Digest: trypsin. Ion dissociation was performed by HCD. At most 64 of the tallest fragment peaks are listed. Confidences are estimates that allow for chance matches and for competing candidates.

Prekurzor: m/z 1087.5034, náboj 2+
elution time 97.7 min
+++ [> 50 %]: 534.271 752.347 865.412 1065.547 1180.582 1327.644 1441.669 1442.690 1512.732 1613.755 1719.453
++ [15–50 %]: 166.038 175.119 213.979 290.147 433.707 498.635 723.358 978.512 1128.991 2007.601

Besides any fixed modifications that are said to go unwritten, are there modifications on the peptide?
Yes. Modification list: carbamidomethylation on C3.

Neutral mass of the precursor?
With 1.00728 as the proton mass, (m/z − 1.00728) × 2 = 2172.992 Da.

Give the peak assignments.
y1	175.12
y2	290.15
y4	534.27
y6	752.35
y8	978.51
y9	1065.55
y10	1180.58
y11	1327.64
y12	1441.67
y13	1512.73
y14	1613.76

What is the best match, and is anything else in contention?
  ELC[Carbamidomethyl]SATANFDSIISMLMDR [very high]

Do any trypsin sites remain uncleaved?
No missed sites.

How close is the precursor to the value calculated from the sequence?
The calculated m/z comes out at 1087.5000, for an error of +3.2 ppm.

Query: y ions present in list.
y1, y2, y4, y6, y8, y9, y10, y11, y12, y13 and y14.